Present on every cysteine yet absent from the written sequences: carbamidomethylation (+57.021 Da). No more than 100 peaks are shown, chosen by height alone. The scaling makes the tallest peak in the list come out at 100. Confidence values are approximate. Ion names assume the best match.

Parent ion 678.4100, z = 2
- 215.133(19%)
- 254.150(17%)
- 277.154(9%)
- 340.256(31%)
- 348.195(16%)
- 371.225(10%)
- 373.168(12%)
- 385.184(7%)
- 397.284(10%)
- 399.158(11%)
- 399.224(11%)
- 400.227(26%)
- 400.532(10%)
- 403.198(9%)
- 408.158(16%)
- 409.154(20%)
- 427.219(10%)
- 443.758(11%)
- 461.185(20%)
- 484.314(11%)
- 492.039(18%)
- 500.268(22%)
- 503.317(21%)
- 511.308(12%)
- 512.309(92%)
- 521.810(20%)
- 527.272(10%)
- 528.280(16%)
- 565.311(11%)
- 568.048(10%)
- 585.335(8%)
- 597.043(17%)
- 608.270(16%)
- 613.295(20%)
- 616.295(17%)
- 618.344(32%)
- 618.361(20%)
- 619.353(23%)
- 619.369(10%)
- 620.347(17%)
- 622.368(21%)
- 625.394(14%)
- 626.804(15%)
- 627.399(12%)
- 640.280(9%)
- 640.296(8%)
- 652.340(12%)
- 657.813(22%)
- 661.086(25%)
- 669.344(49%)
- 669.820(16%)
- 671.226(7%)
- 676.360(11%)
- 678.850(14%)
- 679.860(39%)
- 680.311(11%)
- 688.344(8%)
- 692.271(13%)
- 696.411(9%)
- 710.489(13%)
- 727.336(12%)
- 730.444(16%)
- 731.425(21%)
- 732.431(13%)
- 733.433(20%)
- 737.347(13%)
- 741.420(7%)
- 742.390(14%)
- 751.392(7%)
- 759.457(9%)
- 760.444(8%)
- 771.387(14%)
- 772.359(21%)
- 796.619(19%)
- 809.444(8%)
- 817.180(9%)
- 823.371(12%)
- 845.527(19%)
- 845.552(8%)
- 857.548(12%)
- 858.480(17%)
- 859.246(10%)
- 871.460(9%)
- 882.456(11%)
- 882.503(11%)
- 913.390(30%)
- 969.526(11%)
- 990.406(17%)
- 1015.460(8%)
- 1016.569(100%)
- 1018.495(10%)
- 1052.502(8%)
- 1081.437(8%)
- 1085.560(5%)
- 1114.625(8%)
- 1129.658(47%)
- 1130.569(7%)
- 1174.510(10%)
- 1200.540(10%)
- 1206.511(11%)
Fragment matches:
* 1016.569 = y10
* 512.309 = b5
* 1129.658 = y11
* 618.344 = y6
* 340.256 = b3
* 619.353 = y6 iso1
* 500.268 = y10-NH3²⁺
* 731.425 = y7
* 503.317 = y5
* 625.394 = b6
* 732.431 = y7 iso1
* 484.314 = a5
* 399.224 = internal LLGD
* 397.284 = b4
Possible peptides:
1. ILLGDILDGSLVK - very strong
Modifications: none | Monoisotopic mass: 1354.8072 Da | Error: -1.3 ppm | Intensity explained: 27% | Protein: Chaperone protein ClpB (clpB, Q57B27) | Position in protein: 833-845

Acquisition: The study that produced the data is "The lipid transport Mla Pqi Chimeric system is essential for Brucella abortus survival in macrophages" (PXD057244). Material from Brucella abortus was analysed. Sample details: material: cell lysate; extract: Strep-tag affinity pull-down of MpcA (MagStrep XT beads). The peptides result from digestion with trypsin. MS instrument: timsTOF Pro.